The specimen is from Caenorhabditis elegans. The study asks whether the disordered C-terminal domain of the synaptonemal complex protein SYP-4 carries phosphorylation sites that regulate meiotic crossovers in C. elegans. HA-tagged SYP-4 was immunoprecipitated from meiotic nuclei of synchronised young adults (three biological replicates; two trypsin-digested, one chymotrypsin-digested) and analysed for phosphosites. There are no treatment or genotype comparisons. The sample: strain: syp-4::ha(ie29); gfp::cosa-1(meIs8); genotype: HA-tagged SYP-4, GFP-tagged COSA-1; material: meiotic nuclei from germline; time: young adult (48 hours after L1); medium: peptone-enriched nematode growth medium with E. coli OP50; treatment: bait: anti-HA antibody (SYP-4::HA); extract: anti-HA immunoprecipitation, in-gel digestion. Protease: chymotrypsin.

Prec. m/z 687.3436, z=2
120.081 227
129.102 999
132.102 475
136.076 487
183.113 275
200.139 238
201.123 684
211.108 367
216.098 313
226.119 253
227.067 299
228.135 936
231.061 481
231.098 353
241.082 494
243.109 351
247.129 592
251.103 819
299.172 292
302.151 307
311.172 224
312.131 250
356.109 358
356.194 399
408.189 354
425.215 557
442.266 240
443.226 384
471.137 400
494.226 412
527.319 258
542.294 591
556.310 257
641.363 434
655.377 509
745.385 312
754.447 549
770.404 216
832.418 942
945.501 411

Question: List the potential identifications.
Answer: {"INKADLVEEDDL": 0.99}

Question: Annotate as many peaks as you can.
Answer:
132.102  y1
200.139  a2
211.108  b2-NH3
228.135  b2
247.129  y2
542.294  b5
655.377  b6
754.447  b7

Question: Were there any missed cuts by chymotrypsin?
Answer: 1 in total, after L6.

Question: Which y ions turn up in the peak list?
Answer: y1 and y2.

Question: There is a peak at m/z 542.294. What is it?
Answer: The ion observed at m/z 542.294 is b5. It represents the first 5 residues (INKAD), charge 1+.

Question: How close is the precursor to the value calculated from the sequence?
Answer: Error +0.3 ppm vs. calculated m/z 687.3434.